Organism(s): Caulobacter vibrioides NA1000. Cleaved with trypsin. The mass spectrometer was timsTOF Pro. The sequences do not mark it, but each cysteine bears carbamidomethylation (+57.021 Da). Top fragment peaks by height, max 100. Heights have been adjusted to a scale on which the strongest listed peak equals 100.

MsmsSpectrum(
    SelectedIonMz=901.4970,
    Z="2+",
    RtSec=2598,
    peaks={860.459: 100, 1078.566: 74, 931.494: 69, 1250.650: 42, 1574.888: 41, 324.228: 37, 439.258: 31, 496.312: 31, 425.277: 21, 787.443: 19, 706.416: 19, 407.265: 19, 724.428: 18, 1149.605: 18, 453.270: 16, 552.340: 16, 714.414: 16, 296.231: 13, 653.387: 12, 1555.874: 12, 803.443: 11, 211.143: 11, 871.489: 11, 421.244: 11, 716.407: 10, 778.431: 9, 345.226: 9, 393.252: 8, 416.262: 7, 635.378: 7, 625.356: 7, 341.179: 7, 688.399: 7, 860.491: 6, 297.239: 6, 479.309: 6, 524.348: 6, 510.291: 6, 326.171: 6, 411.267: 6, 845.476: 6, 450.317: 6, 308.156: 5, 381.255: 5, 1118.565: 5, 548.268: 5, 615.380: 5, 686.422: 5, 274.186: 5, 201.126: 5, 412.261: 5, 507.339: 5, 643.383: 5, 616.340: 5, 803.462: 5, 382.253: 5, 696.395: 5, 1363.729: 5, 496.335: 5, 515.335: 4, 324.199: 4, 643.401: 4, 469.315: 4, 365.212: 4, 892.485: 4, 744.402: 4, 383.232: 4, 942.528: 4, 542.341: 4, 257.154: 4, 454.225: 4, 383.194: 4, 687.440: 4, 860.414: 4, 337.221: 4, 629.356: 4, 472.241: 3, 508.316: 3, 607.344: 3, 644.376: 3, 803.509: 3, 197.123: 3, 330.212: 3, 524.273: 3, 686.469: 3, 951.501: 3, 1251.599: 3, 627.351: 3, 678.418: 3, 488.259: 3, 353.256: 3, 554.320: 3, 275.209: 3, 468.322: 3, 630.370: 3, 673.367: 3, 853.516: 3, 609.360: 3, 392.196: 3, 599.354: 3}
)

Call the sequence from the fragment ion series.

Precursor m/z = 901.4970, charge = 2+, neutral mass = 1800.979 Da.

From the C-terminus, the y series, with water plus one proton (19.018) as its origin:
y2 274.186: +255.168 = a gap, perhaps R + V
y3 345.226: +71.040 = A
y4 416.262: +71.036 = A
y5 515.335: +99.073 = V
y7 716.407: +201.072 = a gap, perhaps N + S
y8 803.443: +87.036 = S
y9 860.459: +57.016 = G
y10 931.494: +71.035 = A
y11 1078.566: +147.072 = F
y12 1149.605: +71.039 = A
y13 1250.650: +101.045 = T
y14 1363.729: +113.079 = L/I
Delta mass, final y ion to intact peptide (MH+): 438.26 = a gap that this step does not resolve

b ions read from the N-terminal end; the starting point is a proton (1.007):
b? 326.171: +325.164 = a gap that this step does not resolve
b? 439.258: +113.087 = L/I
b? 552.340: +113.082 = L/I
b? 653.387: +101.047 = T
b? 724.428: +71.041 = A
b? 871.489: +147.061 = F
b? 942.528: +71.039 = A

Together the steps give <gap 325.164>LLTAFAGS<gap 201.072>VAA<gap 255.168>, with each open stretch written as its mass. L stands for leucine or isoleucine, which have the same mass.

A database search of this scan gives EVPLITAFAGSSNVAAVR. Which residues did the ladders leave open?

325.164 = EVP (calculated 325.164)
201.072 = SN (calculated 201.075)
255.168 = VR (calculated 255.170)
The whole peptide comes to 1800.973 Da, against 1800.979 measured.

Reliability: 0.99
What each peak is: 860.459 y9, 1078.566 y11, 931.494 y10, 1250.650 y13, 324.228 int(PLI), 439.258 b4, 496.312 int(PLITA), 425.277 int(PLIT), 787.443 y16 2+, 706.416 b7-H2O, 724.428 b7, 1149.605 y12, 552.340 b5, 653.387 b6, 1555.874 y16-H2O, 803.443 y8, 211.143 int(PL), 871.489 b8, 421.244 b4-H2O, 716.407 y7, 778.431 y16-H2O 2+, 345.226 y3, 416.262 y4, 635.378 b6-H2O, 524.348 a5, 326.171 b3, 308.156 b3-H2O, 274.186 y2, 201.126 a2, 643.383 int(PLITAF), 1363.729 y14, 515.335 y5, 892.485 precursor-H2O 2+, 942.528 b9, 673.367 y14-H2O 2+